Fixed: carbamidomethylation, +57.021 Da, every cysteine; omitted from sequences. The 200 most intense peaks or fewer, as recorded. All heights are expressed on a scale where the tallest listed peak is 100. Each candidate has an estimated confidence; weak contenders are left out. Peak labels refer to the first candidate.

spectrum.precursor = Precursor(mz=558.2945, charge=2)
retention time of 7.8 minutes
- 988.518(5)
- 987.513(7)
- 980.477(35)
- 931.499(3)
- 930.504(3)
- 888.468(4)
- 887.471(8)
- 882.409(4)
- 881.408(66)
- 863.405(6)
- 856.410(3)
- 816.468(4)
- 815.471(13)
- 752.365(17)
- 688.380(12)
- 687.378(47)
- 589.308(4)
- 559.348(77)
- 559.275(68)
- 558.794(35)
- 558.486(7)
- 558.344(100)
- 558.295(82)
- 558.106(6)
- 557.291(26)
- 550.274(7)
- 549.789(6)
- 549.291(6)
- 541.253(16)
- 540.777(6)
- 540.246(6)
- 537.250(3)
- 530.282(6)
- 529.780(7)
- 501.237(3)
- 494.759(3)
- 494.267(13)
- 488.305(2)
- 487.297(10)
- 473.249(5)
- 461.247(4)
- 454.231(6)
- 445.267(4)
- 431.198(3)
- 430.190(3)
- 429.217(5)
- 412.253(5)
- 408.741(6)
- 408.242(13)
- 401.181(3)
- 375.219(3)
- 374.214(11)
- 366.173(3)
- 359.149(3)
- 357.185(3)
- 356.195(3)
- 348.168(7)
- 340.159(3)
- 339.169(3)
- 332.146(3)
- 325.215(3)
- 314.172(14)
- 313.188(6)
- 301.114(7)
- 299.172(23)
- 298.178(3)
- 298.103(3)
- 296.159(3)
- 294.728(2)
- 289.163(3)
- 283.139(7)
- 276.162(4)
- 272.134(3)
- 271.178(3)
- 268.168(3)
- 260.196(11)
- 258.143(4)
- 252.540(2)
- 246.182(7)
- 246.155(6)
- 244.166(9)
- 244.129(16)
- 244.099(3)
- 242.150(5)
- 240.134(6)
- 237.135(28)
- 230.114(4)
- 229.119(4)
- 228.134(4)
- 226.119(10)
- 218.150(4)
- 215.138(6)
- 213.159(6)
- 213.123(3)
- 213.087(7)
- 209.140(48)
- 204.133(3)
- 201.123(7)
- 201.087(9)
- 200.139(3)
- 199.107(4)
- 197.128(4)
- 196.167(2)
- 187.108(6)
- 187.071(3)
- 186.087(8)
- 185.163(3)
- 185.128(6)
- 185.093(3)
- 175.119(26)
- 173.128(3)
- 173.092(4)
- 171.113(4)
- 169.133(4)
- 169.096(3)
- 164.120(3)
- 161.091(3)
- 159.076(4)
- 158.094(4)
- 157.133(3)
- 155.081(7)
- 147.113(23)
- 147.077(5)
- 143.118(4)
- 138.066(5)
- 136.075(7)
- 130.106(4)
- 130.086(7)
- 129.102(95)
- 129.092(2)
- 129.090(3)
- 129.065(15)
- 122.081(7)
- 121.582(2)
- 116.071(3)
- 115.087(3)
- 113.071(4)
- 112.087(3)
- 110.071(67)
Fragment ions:
112.087  immonium R-NH3
129.065  b2
158.094  a3
175.119  y1
186.087  b3
246.155  y2
296.159  internal EAI-H2O
301.114  b4
313.188  internal AIQ
314.172  internal EAI
357.185  y3-NH3
374.214  y3
375.219  y3 isotope
408.242  y7 2+
408.741  y7 2+ isotope
430.190  internal GDKE
487.297  y4
488.305  y4 isotope
494.267  y9 2+
529.780  y10 2+
530.282  y10 2+ isotope
540.246  b6-H2O
549.291  parent-H2O 2+
549.789  parent-H2O 2+ isotope
558.295  parent 2+
558.794  parent 2+ isotope
687.378  y6
688.380  y6 isotope
815.471  y7
816.468  y7 isotope
930.504  y8
987.513  y9
988.518  y9 isotope
Proposed peptides:
1) GAGDKEAIQAR	very high
Modified residues: none | Formula: C45H78N16O17 | Calculated mass: 1114.5731 Da | Explained intensity: 26% | Backbone bonds with an ion: 9 of 10 | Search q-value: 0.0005 | Specificity: one end was not made by the enzyme | Order taken from the database: E6-A7

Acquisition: Sample details: organism: human gut metagenome; material: feces (ex vivo cultured gut microbiota). The protease used was trypsin. The fragmentation method was HCD, and the measurements were made on Orbitrap Exploris 480.